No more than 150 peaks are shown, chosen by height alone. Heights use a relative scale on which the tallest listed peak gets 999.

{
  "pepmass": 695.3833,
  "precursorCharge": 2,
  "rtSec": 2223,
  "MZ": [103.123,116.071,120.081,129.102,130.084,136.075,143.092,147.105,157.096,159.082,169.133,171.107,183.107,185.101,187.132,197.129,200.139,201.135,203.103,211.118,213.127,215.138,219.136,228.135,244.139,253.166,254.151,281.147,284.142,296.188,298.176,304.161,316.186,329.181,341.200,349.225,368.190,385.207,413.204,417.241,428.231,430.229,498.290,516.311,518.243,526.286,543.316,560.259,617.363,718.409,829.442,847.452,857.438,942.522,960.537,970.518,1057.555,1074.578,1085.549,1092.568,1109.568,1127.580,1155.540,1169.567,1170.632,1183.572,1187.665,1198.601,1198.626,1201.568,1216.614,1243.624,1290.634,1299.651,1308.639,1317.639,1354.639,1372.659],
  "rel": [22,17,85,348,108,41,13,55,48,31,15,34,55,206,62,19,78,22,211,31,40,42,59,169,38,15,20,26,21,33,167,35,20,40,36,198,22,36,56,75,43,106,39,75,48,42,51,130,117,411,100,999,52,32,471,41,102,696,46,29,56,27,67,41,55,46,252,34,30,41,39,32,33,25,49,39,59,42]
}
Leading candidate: TTLNIETTVIER 99%
Monoisotopic mass: 1388.7511 Da | Precursor error: +0.7 ppm | Matched intensity: 60% | Neutral mass: 1388.752 Da | Order taken from the database: V9-I10, E11-R12
Explained peaks:
internal-TL-H2O 197.129
internal-LN-CO 200.139
b(2) 203.103
internal-TL 215.138
internal-LN 228.135
b(3)-H2O 298.176
y(2) 304.161
b(3) 316.186
internal-TLN 329.181
b(4)-NH3 413.204
b(4) 430.229
y(4) 516.311
b(5)-NH3 526.286
b(5) 543.316
y(5) 617.363
y(6) 718.409
y(7)-H2O 829.442
y(7) 847.452
y(8)-H2O 942.522
y(8) 960.537
y(9)-NH3 1057.555
y(9) 1074.578
y(10)-NH3 1170.632
y(10) 1187.665
b(11)-NH3 1198.626

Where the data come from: The proteins had been digested by trypsin.